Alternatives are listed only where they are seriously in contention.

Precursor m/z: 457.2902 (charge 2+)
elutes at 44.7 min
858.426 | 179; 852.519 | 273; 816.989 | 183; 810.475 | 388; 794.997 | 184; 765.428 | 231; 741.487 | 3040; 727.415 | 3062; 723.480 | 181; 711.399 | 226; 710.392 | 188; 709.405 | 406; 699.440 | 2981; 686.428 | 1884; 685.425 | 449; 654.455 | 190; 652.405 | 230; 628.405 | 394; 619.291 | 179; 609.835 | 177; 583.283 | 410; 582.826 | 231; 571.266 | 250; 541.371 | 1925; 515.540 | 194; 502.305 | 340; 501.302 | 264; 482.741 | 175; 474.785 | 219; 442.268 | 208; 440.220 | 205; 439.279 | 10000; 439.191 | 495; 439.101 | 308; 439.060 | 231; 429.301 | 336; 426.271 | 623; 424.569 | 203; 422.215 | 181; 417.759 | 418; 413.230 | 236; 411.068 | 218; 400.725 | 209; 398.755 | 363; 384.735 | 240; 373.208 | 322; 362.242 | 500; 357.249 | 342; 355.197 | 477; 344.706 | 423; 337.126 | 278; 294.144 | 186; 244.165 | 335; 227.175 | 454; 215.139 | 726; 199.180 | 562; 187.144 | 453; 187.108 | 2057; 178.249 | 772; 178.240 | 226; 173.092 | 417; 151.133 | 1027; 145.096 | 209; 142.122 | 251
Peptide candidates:
  LTASALLPK - 98%
Matched intensity: 19% | Bonds covered: 5 of 8 | Source protein: Asparagine synthetase domain-containing protein 1 (ASNSD1, Q9NWL6) | Organism: Homo sapiens | Measured neutral mass: 912.566 Da | Order taken from the database: L1-T2, A5-L6, P8-K9
Fragment assignments: 187.14 a2, 215.14 b2, 244.17 y2, 355.20 b4-H2O, 357.25 y3, 373.21 b4, 541.37 y5, 628.41 y6, 652.41 b7-H2O, 699.44 y7

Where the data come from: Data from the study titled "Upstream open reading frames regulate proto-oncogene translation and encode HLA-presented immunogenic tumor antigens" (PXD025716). Biological source: Homo sapiens. Sample details: material: CD34-enriched hematopoietic progenitor cells from mobilized blood; clinical group: benign (no hematological malignancy); extract: HLA class I peptides (W6/32 immunoaffinity); method: nano-LC-MS/MS, Orbitrap Fusion Lumos, CID, positive. Data were acquired on peptides that had not been treated with a protease. The spectra were recorded with CID fragmentation.